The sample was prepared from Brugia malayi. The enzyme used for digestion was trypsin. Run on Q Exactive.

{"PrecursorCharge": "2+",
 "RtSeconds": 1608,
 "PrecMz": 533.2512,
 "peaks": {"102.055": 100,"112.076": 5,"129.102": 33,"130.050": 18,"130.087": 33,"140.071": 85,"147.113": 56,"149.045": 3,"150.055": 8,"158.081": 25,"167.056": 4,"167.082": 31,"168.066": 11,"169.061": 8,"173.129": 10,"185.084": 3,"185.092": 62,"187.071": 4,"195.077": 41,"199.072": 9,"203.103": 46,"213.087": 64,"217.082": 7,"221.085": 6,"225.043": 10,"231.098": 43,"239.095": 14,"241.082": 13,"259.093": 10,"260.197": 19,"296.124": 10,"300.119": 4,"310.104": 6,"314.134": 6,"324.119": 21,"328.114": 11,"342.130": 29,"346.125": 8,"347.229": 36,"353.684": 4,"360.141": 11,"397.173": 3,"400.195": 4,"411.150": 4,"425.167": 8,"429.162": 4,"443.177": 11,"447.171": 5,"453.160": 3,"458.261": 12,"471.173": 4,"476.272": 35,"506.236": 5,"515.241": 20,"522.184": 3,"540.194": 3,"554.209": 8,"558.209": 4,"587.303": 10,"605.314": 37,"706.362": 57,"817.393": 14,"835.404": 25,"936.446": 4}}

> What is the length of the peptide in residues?
Its length is 9 residues.

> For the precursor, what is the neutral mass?
Subtract 1.00728 from the m/z and multiply the result by 2: 1064.488 Da.

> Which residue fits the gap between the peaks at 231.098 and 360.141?
The two peaks differ by 129.043; this matches glutamate (E), residue mass 129.043.

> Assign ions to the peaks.
147.11 = y1; 260.20 = y2; 347.23 = y3; 476.27 = y4; 605.31 = y5; 706.36 = y6; 353.68 = y6++; 835.40 = y7; 936.45 = y8; 231.10 = b2; 360.14 = b3; 129.10 = y1-H2O; 130.09 = y1-NH3; 458.26 = y4-H2O; 587.30 = y5-H2O; 817.39 = y7-H2O; 213.09 = b2-H2O; 342.13 = b3-H2O; 443.18 = b4-H2O; 102.06 = a1; 203.10 = a2; 199.07 = int. ES-H2O; 217.08 = int. ES; 241.08 = int. EE-H2O; 259.09 = int. EE; 328.11 = int. EES-H2O; 346.13 = int. EES; 447.17 = int. TEES

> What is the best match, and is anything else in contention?
ETETEESLK, 0.99